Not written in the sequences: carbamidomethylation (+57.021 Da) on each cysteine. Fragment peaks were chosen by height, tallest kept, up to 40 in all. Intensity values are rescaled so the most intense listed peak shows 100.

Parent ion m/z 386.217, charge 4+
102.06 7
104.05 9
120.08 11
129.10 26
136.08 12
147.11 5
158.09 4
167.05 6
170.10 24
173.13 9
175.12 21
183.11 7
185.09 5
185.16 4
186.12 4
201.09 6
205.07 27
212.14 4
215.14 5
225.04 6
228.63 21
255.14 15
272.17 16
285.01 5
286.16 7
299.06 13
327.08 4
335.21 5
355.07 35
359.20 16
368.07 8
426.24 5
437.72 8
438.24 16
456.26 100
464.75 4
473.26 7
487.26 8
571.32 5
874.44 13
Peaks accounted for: 102.06 is imm(E); 104.05 is imm(M); 158.09 is y(1)-NH3; 175.12 is y(1); 185.09 is internal PS; 186.12 is b(2); 201.09 is internal AE; 228.63 is y(4)++; 255.14 is y(2)-NH3; 272.17 is y(2); 359.20 is y(3); 437.72 is b(8)++; 438.24 is y(4)-H2O; 456.26 is y(4); 487.26 is b(9)++; 874.44 is b(8)
Likeliest peptide: GKKTQMAEVLPSPR [secure]
Modifications: none
Calculated monoisotopic mass: 1540.8395 Da
Matched intensity: 53%
Organism: Homo sapiens
Precursor neutral mass: 1540.839 Da

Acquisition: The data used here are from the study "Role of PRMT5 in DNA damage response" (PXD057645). The sample was obtained from Homo sapiens. Conditions of this sample: treatment: untreated. Digestion enzyme: trypsin. Spectra were acquired by HCD fragmentation; the instrument was Orbitrap Exploris 240.